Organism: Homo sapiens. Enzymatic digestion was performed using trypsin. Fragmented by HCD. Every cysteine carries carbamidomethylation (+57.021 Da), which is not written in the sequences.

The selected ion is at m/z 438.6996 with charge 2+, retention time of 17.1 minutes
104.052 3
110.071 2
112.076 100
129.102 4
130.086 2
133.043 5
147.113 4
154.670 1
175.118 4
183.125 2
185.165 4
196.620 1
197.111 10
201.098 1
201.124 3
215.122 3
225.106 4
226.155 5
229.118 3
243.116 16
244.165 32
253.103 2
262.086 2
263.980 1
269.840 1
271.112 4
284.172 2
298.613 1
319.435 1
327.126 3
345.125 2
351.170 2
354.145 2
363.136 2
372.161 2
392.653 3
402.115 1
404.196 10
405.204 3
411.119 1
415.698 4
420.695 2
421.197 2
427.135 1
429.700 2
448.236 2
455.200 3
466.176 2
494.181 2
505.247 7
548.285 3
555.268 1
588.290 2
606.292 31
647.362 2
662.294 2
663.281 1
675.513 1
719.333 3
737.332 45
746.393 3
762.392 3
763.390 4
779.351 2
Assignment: [Acetyl]-PMTTCPK [high]
Theoretical neutral mass: 875.3881 Da
Share of listed intensity explained: 74%
Bond coverage: 6 of 6
Organism: Homo sapiens
Measured neutral mass: 875.385 Da
Peak labels:
* 147.113 = y1
* 244.165 = y2
* 404.196 = y3
* 505.247 = y4
* 606.292 = y5
* 737.332 = y6
* 271.112 = b2
* 372.161 = b3
* 129.102 = y1-H2O
* 130.086 = y1-NH3
* 226.155 = y2-H2O
* 253.103 = b2-H2O
* 354.145 = b3-H2O
* 455.200 = b4-H2O
* 112.076 = a1
* 243.116 = a2
* 429.700 = precursor-H2O 2+
* 262.086 = int TC
* 345.125 = int TTC-H2O
* 363.136 = int TTC
* 104.052 = imm(M)
* 133.043 = imm(C(cam))